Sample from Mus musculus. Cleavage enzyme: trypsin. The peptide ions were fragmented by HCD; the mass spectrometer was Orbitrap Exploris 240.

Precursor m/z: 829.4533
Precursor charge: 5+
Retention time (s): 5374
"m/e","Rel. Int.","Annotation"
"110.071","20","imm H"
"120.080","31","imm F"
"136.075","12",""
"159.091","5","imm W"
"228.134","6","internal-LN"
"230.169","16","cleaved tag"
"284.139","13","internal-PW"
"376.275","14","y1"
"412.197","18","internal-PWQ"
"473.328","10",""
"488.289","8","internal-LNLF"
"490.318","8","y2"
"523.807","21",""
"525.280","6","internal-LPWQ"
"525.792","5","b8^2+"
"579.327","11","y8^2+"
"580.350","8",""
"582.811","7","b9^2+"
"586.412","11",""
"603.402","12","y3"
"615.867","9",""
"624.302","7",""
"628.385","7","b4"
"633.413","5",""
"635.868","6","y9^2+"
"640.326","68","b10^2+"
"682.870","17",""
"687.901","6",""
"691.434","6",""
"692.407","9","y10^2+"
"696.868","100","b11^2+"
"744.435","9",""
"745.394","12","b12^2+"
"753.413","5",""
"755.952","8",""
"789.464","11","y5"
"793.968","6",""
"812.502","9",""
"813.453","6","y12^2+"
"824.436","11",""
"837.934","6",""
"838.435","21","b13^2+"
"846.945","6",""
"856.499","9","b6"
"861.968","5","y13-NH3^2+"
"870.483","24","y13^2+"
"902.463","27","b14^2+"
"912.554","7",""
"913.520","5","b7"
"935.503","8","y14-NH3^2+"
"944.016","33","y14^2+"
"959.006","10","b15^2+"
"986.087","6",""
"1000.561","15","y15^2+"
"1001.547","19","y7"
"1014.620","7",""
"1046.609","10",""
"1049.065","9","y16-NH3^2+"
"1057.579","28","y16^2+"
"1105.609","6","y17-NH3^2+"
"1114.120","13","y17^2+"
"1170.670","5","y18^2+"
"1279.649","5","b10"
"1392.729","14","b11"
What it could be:
1) (tmt)-TTPVIDGHNDLPWQLLNLFNNQLLRPDADLNK(tmt): high, 99%
Mods: a TMT 6/10/11-plex tag on the N-terminus and a TMT 6/10/11-plex tag on K32
Formula: C181[13C]8H298N48[15N]2O54
Calculated mass: 4142.2319 Da
Intensity explained: 77%
Backbone bonds with an ion: 24 of 31
Source protein: Dipeptidase 1 (Dpep1, P31428)
Species: Mus musculus
Measured neutral mass: 4142.230 Da